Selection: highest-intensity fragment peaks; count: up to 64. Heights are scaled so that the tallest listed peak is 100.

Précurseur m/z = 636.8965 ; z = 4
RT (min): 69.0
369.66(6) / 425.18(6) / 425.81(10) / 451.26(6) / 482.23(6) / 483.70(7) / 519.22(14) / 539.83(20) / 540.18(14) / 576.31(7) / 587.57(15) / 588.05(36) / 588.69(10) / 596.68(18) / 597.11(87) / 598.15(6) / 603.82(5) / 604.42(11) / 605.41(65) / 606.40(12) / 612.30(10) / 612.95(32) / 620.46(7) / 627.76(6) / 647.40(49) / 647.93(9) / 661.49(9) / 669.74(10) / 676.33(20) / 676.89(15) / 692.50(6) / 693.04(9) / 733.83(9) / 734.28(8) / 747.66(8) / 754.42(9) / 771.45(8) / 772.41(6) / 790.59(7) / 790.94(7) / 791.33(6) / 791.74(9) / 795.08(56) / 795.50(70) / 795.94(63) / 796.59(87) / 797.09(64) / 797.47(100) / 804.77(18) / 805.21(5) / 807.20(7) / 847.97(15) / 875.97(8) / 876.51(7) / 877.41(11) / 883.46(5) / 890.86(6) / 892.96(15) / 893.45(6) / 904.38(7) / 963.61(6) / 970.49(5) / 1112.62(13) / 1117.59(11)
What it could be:
* [TMTpro]-K[TMTpro]LLDDAGWK[TMTpro]PGK[TMTpro] [0.99]
Monoisotopic mass: 2543.5582 Da; Error: -0.5 ppm; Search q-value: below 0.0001; From protein: Nickel ABC transporter, periplasmic nickel-binding protein nikA2 (KY5_0784c, A0A291Q2H3)
Peak labels: y_1+ = 451.26 | y_3+ = 605.41 | y_5++ = 612.30 | y_7++ = 676.33 | y_8++ = 733.83 | y_9++ = 791.74 | y_10++ = 847.97 | b_2++ = 425.81 | b_3+ = 963.61 | b_4++ = 539.83 | b_7++ = 661.49 | b_8++ = 754.42 | b_9+++ = 647.40 | y_3+ isotope = 606.40

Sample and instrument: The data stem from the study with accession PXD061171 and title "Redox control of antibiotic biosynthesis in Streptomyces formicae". The sample derives from Streptomyces formicae. The protease used was trypsin. Instrument: Orbitrap Eclipse; fragmentation: CID. Expect fragment mass errors of up to 0.5 m/z.